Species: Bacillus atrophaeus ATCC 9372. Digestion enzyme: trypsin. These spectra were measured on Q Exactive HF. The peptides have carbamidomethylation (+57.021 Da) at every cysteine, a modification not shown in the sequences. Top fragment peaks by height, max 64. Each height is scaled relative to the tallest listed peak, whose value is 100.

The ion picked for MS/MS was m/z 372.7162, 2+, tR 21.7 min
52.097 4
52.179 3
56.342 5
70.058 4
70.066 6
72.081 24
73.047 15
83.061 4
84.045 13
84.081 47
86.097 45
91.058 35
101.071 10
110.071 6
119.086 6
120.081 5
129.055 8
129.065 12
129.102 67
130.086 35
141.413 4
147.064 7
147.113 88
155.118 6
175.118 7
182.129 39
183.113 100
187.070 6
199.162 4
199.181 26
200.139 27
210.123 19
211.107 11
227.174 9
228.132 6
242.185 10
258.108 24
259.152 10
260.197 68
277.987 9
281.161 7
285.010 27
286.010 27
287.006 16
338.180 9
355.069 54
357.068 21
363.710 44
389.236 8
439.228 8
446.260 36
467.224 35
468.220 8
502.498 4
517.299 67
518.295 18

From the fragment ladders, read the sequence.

Precursor record: m/z 372.7162 | charge 2+ | neutral mass 743.418 Da.

y ions: C-terminus first, starting mass water plus a proton (19.018):
y1 147.113: +128.095 = K
y2 260.197: +113.084 = L/I
y3 389.236: +129.039 = E
y4 446.260: +57.024 = G
y5 517.299: +71.039 = A
From the final y ion to the whole peptide (MH+): 227.13 = a gap (could be A + R, or L/I + N, or Q + V, in either order)

Putting the steps together: [227.13 Da]AGELK. This is not a full sequence. L = Leu or Ile.

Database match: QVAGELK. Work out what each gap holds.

QV weighs 227.127, for the gap of 227.13.
Its calculated mass is 743.418 Da, and the precursor gives 743.418.

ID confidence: confident, 99%
Annotation: y1 at 147.113; y2 at 260.197; y3 at 389.236; y4 at 446.260; y5 at 517.299; y5^2 at 259.152; b2 at 228.132; y1-H2O at 129.102; y1-NH3 at 130.086; y2-H2O at 242.185; b2-H2O at 210.123; b2-NH3 at 211.107; b3-H2O at 281.161; b4-H2O at 338.180; b5-H2O at 467.224; a1 at 101.071; a2 at 200.139; p-H2O^2 at 363.710; int AG at 129.065; int GE at 187.070; int AGE at 258.108; imm(V) at 72.081; imm(E-H2O) at 84.045; imm(K-NH3) at 84.081; imm(L/I) at 86.097